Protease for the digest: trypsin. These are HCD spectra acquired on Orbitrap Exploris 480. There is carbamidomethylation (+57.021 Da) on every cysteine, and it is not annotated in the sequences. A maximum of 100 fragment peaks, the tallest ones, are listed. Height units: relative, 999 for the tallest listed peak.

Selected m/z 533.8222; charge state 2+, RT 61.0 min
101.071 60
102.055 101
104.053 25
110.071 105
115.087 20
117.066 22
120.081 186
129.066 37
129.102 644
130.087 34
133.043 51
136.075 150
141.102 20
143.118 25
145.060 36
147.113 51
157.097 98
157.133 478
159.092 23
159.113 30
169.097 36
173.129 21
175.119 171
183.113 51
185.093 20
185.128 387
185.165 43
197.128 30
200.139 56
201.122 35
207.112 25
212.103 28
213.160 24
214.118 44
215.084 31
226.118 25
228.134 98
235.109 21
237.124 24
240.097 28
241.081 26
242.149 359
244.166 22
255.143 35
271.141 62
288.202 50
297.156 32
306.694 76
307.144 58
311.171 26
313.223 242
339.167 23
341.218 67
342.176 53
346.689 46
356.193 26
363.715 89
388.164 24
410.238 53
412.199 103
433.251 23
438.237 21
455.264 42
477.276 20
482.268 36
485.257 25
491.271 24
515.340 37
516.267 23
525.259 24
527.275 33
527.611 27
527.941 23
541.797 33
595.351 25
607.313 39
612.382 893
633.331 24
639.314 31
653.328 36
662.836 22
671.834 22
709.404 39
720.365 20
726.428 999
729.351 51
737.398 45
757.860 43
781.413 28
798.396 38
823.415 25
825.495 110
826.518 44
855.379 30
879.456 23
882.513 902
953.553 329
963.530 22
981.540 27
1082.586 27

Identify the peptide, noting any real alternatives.
- LAGVNPNLIR: 99%

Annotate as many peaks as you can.
726.428 = y6, 882.513 = y8, 612.382 = y5, 129.102 = int. GV-CO, 157.133 = a2, 185.128 = b2, 242.149 = b3, 953.553 = y9, 313.223 = a4, 175.119 = y1, 825.495 = y7, 157.097 = int. GV, 228.134 = int. NL, 363.715 = y6++, 306.694 = y5++, 341.218 = b4, 271.141 = int. GVN, 101.071 = int. AG-CO, 200.139 = int. NL-CO, 342.176 = int. AGVN, 288.202 = y2, 214.118 = int. VN, 455.264 = b5, 709.404 = y6-NH3, 129.066 = int. AG, 212.103 = int. NP, 311.171 = int. VNP, 595.351 = y5-NH3, 433.251 = y8-NH3++, 438.237 = b5-NH3, 477.276 = y9++

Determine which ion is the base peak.
Ion: y6. m/z: 726.428. Corresponds to the last 6 residues (NPNLIR), charge 1+.

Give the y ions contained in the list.
y1, y2, y5, y6, y7, y8 and y9.

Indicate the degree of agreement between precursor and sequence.
The calculated m/z is 533.8220, so the error is +0.3 ppm.

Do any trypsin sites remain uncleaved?
Zero missed sites.